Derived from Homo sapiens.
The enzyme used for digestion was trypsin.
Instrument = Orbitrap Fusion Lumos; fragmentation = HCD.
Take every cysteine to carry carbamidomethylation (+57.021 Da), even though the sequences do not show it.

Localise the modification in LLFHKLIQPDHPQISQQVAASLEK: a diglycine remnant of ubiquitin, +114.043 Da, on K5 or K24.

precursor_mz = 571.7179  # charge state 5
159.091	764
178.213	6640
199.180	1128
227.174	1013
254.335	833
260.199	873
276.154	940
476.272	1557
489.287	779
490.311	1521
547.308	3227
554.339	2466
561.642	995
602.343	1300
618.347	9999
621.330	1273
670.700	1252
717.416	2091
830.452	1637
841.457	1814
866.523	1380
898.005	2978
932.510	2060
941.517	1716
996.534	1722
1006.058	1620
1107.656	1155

The peptide is LLFHK[GG]LIQPDHPQISQQVAASLEK; the site is K5. There is a fit between y5 at 547.308, y6 at 618.347 and b14^2+ at 898.005 and K5, and none between y5 at 547.308, y6 at 618.347 and b14^2+ at 898.005 and K24.

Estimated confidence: very strong, 99%
Explained peaks: 276.15 = y2, 476.27 = y4, 547.31 = y5, 618.35 = y6, 717.42 = y7, 227.17 = b2, 866.52 = b6, 490.31 = b7^2+, 1107.66 = b8, 554.34 = b8^2+, 841.46 = b13^2+, 898.01 = b14^2+, 941.52 = b15^2+, 670.70 = b16^3+, 932.51 = b15-18^2+, 996.53 = b16-18^2+, 199.18 = a2